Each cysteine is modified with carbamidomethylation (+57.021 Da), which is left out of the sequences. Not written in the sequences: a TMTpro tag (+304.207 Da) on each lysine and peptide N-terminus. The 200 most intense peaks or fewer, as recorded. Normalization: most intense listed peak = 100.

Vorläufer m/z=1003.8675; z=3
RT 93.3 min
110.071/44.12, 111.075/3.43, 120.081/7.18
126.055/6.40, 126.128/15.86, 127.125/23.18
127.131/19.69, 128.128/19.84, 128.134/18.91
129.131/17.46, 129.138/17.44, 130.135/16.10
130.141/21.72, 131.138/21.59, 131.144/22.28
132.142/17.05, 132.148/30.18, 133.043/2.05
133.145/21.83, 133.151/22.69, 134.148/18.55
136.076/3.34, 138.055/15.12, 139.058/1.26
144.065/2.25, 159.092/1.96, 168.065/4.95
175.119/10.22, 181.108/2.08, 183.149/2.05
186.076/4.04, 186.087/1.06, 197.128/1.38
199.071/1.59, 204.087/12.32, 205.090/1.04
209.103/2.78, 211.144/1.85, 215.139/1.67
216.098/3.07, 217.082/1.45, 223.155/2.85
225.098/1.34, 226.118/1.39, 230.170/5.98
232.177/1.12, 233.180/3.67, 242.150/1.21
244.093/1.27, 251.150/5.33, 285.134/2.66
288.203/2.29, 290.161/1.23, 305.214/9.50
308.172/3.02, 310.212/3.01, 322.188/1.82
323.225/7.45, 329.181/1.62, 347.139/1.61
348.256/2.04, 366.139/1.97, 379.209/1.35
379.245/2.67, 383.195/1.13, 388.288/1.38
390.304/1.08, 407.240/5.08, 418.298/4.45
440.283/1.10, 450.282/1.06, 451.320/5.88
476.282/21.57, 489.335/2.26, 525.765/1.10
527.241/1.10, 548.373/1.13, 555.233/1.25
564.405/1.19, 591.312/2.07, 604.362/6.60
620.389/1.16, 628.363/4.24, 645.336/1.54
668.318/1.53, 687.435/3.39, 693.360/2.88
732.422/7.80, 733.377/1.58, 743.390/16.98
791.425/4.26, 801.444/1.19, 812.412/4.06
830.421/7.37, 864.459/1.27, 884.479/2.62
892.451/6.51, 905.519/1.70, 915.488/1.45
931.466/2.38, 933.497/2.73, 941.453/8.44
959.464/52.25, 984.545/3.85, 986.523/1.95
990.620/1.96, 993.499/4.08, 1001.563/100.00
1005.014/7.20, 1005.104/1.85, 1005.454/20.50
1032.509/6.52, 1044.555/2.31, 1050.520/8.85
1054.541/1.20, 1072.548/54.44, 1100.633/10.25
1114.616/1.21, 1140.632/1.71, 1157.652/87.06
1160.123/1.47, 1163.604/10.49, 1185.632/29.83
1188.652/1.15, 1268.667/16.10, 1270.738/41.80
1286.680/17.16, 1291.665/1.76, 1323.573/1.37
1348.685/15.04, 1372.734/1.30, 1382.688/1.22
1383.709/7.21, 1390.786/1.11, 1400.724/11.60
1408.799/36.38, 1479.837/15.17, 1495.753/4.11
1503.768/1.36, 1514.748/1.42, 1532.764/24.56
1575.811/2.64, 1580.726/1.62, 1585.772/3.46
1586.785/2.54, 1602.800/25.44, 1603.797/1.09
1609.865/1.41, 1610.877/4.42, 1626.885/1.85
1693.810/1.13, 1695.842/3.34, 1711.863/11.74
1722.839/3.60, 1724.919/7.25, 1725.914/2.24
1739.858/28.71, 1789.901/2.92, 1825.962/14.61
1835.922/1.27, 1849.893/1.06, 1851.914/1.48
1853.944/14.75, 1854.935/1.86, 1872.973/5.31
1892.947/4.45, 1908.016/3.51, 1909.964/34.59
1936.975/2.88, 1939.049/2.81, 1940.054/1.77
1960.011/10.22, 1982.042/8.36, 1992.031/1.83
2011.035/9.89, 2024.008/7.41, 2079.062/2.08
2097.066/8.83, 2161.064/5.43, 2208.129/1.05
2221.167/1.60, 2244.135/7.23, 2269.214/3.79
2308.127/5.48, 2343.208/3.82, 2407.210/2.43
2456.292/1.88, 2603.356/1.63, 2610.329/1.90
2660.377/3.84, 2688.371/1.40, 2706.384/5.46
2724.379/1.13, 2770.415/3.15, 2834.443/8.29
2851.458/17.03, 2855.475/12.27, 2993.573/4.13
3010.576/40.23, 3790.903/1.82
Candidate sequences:
* PPEDSEIITNMAHLGVPIVTDSTLR (99%)
Modifications: only the fixed ones
Calculated monoisotopic mass: 3008.5813 Da
Precursor mass error: -0.2 ppm
Matched intensity: 64%
Bonds covered: 18 of 24
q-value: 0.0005
Protein: Syntaxin-binding protein 1 (Stxbp1, P61765)
Protein's organism: Rattus norvegicus
Measured neutral mass: 3008.581 Da
Cleavage: one end was not made by the enzyme
Residues the ladder does not order: P1-E3, M11-A12, P17-I18, V19-T20, S22-T23
Labelled peaks: 1001.563 [y9], 1157.652 [y11], 1072.548 [b7], 959.464 [b6], 110.071 [Imm-H], 1270.738 [y12], 1909.964 [b15], 132.148 [reporter ion], 1185.632 [b8], 1739.858 [b13], 1602.800 [b12], 127.125 [reporter ion], 133.151 [reporter ion], 131.144 [reporter ion], 133.145 [reporter ion], 130.141 [reporter ion], 131.138 [reporter ion], 476.282 [y4], 128.128 [reporter ion], 127.131 [reporter ion], 128.134 [reporter ion], 134.148 [reporter ion], 129.131 [reporter ion], 129.138 [reporter ion], 1286.680 [b9], 132.142 [reporter ion], 743.390 [b4], 130.135 [reporter ion], 1268.667 [b9-H2O], 126.128 [reporter ion], 1711.863 [a13], 1400.724 [b10], 1100.633 [y10], 175.119 [y1], 305.214 [intact tag], 941.453 [b6-H2O], 830.421 [b5], 1383.709 [b10-NH3], 251.150 [int(HL)], 407.240 [int(HLGV)], 1892.947 [b15-NH3], 791.425 [y7], 628.363 [b3], 812.412 [b5-H2O], 984.545 [y9-NH3], 1722.839 [b13-NH3], 1585.772 [b12-NH3], 111.075 [Imm-H 13C], 216.098 [int(TN)], 308.172 [int(HLG)], 310.212 [int(VPI)], 223.155 [int(HL-CO)], 209.103 [int(AH)], 1586.785 [b12-NH3 13C], 931.466 [a6], 1044.555 [a7], 288.203 [y2], 181.108 [int(AH-CO)], 591.312 [y5], 183.149 [int(PI-CO)], 211.144 [int(PI)], 322.188 [int(AHL)], 1140.632 [y11-NH3], 215.139 [int(IT)], 2603.356 [b22-H2O], 329.181 [int(ITN)], 347.139 [int(TNM)], 199.071 [int(SE-H2O)], 217.082 [int(SE)], 1514.748 [b11-NH3], 1609.865 [y15], 197.128 [int(VP)], 379.209 [int(AHLG)], 1372.734 [a10], 1835.922 [b14-NH3], 1054.541 [b7-H2O], 1603.797 [b12 13C]

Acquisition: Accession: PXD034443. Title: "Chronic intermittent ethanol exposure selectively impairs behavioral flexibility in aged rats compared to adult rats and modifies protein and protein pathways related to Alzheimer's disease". Sample species: Rattus norvegicus. Experimental condition: material: hippocampus; time: young adult (8 weeks old at start); tmt mix: ethanol gavage and water gavage rats; fraction: 24. Proteolysis was carried out with trypsin. MS/MS acquired on Q Exactive HF.